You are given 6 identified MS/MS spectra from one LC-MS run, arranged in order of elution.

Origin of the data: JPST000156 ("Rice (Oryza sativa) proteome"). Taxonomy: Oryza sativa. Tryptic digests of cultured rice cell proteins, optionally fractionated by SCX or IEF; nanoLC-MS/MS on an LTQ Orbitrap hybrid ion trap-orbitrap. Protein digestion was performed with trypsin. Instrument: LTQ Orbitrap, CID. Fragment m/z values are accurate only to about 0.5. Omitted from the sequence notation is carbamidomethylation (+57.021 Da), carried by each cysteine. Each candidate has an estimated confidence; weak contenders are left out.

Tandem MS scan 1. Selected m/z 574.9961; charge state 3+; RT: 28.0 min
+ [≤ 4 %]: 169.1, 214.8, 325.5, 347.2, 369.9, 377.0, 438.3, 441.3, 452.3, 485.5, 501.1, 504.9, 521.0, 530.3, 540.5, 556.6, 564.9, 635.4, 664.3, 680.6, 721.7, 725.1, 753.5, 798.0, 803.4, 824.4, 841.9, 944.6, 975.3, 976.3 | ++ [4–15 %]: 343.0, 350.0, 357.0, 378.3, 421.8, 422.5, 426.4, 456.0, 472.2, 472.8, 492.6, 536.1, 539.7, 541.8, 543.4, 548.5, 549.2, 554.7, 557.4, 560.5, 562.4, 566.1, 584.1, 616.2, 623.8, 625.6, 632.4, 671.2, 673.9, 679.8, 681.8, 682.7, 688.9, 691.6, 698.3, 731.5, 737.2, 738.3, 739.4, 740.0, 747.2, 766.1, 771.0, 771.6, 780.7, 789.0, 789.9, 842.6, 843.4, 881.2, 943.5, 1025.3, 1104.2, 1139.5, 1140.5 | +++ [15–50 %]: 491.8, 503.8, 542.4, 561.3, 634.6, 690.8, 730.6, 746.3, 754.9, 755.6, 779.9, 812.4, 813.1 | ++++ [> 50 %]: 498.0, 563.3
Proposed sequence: VDQLKPVTSGHTLTVK
Certainty: almost certain, 99%
Modifications: none
Identified fragments:
ion	m/z
y14-18^3	498.0
y15^3	542.4
y12^2	634.6
y14-18^2	746.3
y5	561.3
b15-18^2	779.9
b14-18^2	730.6
y7	755.6
y14^3	503.8
y13^2	690.8
y15^2	812.4
y14^2	754.9
y12-18^2	625.6
y5 M+1	562.4
b15^2	789.0
b7 or b15-17^2	780.7
y8	842.6
y6^2	350.0
y9	943.5
y8 M+1	843.4
y9 M+1	944.6
b4-18	438.3

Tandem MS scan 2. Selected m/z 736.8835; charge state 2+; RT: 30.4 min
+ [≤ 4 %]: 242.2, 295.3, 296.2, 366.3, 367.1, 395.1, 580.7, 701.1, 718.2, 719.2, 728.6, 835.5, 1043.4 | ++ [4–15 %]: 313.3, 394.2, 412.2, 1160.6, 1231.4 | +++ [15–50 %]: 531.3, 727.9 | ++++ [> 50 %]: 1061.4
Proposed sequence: QLAVPEGTEVSGASK
Certainty: highly likely, 90%
Modifications: none
Identified fragments:
ion	m/z
y11	1061.4
parent-18^2	727.9
y6-17 or y11^2	531.3
b4	412.2
y13	1231.4
b4-18	394.2
b3	313.3
y12	1160.6
b2	242.2
b3-17	296.2

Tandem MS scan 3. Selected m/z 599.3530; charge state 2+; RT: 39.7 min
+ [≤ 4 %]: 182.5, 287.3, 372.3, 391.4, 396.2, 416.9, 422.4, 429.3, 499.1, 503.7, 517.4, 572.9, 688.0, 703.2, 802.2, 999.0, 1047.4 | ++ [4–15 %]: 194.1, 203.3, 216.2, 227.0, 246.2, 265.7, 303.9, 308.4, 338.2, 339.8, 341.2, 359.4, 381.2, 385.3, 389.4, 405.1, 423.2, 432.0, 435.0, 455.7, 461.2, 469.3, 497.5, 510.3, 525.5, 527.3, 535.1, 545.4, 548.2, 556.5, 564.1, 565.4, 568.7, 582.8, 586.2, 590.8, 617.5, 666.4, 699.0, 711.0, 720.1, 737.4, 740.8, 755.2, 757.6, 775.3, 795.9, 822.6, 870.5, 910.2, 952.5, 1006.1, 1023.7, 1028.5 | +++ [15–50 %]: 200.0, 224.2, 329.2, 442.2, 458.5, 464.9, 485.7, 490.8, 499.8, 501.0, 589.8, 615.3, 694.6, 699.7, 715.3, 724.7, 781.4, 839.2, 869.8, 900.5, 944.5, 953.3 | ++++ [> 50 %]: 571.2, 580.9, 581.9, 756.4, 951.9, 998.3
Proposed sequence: AQELGLQVIAR
Certainty: almost certain, 99%
Modifications: none
Identified fragments:
ion	m/z
y7	756.4
y9	998.3
y8	869.8
b8	839.2
b2	200.0
y4	458.5
y9^2	499.8
b4	442.2
b3	329.2
b10	1023.7
y5	586.2
y7 M+1	757.6
b9	952.5
y2	246.2
y3-18	341.2
b5	499.1

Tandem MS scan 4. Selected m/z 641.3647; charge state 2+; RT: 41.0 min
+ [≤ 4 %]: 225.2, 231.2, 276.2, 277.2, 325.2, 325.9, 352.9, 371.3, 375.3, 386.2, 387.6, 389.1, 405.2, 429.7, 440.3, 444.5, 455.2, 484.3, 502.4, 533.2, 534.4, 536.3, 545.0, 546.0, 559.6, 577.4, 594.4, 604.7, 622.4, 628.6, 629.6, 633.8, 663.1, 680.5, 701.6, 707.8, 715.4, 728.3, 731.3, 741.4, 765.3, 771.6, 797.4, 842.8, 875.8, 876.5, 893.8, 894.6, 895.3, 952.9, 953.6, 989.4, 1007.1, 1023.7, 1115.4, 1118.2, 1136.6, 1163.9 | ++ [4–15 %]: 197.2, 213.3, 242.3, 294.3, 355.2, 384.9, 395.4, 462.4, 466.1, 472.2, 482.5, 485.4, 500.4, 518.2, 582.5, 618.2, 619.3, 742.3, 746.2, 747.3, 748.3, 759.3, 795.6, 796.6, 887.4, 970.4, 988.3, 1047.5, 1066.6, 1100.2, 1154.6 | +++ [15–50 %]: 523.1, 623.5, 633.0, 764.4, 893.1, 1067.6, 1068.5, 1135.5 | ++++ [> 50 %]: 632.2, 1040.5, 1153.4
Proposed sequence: KLFEQLGATFK
Certainty: almost certain, 99%
Modifications: none
Identified fragments:
ion	m/z
y9	1040.5
y10	1153.4
parent-18^2	632.2
y7	764.4
y5	523.1
b10	1135.5
y8	893.1
b9	988.3
b4	518.2
y7-17	747.3
b8	887.4
b4-18	500.4
b9-18	970.4
y10 M+1	1154.6
b6	759.3
y4	466.1
y2	294.3
y7-17 M+1	748.3
y7-18	746.2
b6-17	742.3
b9 M+1	989.4
b3	389.1
b6-18	741.4
y7 M+1	765.3

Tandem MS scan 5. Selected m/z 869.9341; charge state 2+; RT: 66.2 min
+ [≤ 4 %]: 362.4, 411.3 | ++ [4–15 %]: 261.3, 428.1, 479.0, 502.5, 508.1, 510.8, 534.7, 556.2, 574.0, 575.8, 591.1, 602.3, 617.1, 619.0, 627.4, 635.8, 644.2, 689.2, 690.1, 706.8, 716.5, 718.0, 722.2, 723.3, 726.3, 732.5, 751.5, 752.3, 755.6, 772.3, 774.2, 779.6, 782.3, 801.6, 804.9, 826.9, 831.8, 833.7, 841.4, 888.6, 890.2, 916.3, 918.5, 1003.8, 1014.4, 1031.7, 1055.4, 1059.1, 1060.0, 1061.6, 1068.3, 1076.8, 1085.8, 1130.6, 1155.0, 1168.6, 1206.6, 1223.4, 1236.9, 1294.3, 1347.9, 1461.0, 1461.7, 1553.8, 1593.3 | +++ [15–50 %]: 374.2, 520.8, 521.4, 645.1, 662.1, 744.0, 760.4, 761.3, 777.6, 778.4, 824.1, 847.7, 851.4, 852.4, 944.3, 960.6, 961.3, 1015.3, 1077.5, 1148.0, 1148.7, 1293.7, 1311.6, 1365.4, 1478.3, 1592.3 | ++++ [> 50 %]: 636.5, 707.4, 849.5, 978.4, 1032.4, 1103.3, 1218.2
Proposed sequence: ANLEYAVEAAADFLNK
Certainty: almost certain, 99%
Modifications: none
Identified fragments:
ion	m/z
b10	1032.4
y6	707.4
y9	978.4
y5	636.5
y8	849.5
b11	1103.3
y12	1311.6
y7	778.4
y10	1077.5
b9	961.3
b7	761.3
b6	662.1
y11	1148.7
b6-17	645.1
y7-18	760.4
b9-17	944.3
y14^2	777.6
y4	521.4
y3	374.2
b13	1365.4
y12-18	1293.7
b4	428.1
b10-18	1014.4
b8	890.2
y6-17	690.1
b5-17	574.0
y6-18	689.2
b5	591.1
y2	261.3
b6-18	644.2
b14-17	1461.7
y14	1553.8
y11-18	1130.6

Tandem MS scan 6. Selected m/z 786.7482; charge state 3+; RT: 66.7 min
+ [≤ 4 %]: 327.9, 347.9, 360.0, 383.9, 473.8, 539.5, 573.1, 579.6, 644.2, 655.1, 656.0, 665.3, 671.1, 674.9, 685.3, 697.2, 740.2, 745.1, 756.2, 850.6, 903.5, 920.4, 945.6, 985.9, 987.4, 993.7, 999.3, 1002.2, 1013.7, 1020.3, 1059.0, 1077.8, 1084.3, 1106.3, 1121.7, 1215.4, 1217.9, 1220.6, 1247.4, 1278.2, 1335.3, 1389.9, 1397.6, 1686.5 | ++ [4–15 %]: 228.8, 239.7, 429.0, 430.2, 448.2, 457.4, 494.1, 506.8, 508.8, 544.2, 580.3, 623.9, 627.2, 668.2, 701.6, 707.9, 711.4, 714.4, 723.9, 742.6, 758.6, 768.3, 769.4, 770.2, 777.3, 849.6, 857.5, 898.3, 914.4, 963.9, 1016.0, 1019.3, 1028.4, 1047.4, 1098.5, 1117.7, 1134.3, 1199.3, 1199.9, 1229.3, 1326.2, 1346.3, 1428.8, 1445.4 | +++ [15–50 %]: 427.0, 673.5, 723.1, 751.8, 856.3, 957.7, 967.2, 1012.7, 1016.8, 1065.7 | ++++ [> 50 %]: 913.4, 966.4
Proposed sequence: DIVVPNFENGNFVGPTLLADVK
Certainty: highly likely, 90%
Modifications: none
Identified fragments:
ion	m/z
y18^2	966.4
y9	913.4
y14^2	723.1
y8	856.3
y18-18^2	957.7
b4	427.0
b12^2	673.5
y20^2	1065.7
b14^2	751.8
y10	1012.7
y19^2	1016.0
b13	1445.4
b7-17	768.3
b9	1028.4
b17-18^2	898.3
y11^2	580.3
y10 M+1	1013.7